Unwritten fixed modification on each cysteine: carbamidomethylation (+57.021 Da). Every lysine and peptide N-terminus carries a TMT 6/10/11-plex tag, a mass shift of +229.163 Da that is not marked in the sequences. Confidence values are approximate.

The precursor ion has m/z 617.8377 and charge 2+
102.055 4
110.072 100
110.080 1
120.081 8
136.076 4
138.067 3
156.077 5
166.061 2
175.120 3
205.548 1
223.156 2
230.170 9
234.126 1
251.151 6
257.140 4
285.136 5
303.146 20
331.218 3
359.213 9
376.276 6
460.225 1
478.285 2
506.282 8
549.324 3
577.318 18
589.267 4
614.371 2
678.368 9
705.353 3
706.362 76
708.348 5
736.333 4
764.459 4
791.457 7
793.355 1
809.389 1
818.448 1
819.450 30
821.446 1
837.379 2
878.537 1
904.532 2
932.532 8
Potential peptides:
  EFAEILHF	0.98
Modified residues: only the fixed ones | Elemental formula: C57[13C]4H88N11[15N]O15 | Mass error: +1.0 ppm | Cleavages seen: 6 of 7 | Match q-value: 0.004 | Species: Homo sapiens | Observed mass: 1233.661 Da | Residues the ladder does not order: H7-F8
Peak annotations: 102.055 = imm(E), 110.072 = imm(H), 120.081 = imm(F), 223.156 = int. LH-CO, 230.170 = intact tag, 251.151 = int. LH, 285.136 = y2-H2O, 303.146 = y2, 331.218 = a1, 359.213 = b1, 478.285 = a2, 506.282 = b2, 549.324 = a3, 577.318 = b3, 678.368 = a4, 706.362 = b4, 819.450 = b5, 904.532 = a6, 932.532 = b6

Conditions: The sample was prepared from Homo sapiens. Conditions of this sample: run type: fraction series; material: synovial tissue; mixed groups: rheumatoid arthritis pools and osteoarthritis pools; extract: high pH reversed-phase peptide fraction. Peptides were produced with trypsin as the protease. Data were collected with HCD fragmentation on Q Exactive.